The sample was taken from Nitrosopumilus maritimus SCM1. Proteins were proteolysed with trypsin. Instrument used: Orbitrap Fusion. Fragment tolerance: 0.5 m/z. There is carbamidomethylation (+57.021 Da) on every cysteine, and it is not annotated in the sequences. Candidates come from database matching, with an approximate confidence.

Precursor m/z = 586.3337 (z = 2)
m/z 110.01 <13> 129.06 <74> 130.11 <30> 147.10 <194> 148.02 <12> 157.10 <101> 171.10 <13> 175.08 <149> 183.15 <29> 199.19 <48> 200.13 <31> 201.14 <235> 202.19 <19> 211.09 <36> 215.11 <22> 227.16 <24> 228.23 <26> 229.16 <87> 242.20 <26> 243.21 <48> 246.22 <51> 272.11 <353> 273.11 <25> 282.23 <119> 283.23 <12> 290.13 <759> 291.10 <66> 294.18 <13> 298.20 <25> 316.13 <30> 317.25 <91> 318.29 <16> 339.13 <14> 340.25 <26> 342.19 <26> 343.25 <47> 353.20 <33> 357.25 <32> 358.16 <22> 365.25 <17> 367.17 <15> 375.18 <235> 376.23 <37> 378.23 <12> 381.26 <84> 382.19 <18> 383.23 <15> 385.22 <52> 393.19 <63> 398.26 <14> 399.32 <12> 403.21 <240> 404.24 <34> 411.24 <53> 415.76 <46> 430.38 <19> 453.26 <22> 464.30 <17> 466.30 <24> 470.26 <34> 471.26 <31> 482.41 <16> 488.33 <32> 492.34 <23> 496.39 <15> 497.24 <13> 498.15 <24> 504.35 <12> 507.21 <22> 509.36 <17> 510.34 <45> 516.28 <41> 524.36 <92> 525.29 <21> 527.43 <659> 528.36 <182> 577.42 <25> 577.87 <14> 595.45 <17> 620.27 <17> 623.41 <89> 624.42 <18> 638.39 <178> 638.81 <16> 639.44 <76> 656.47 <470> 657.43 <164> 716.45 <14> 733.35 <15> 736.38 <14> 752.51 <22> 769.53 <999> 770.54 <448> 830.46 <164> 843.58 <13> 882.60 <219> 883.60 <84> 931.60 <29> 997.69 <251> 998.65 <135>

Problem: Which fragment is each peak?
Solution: 129.06 y1-H2O | 147.10 y1 or a2 | 157.10 b2-H2O | 175.08 b2 | 228.23 y2-H2O | 229.16 y2-NH3 | 246.22 y2 | 272.11 b3-H2O | 290.13 b3 | 317.25 y3 | 375.18 a4 | 403.21 b4 | 404.24 b4 isotope | 488.33 a5 | 510.34 y5-NH3 | 516.28 b5 | 527.43 y5 | 528.36 y5 isotope | 577.42 precursor-H2O²⁺ | 638.39 y6-H2O | 656.47 y6 | 657.43 y6 isotope | 752.51 y7-NH3 | 769.53 y7 | 770.54 y7 isotope | 882.60 y8 | 883.60 y8 isotope | 997.69 y9 | 998.65 y9 isotope

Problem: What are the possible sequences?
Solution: SSDIIEPLAVK (firm)

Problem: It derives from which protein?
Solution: Thermosome (Nmar_1792, A9A3Y8), residues 495 to 505.

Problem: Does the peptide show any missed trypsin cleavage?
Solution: No, none.

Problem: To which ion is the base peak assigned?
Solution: Identity of m/z 769.53: y7 - the last 7 residues (IEPLAVK), charge 1+.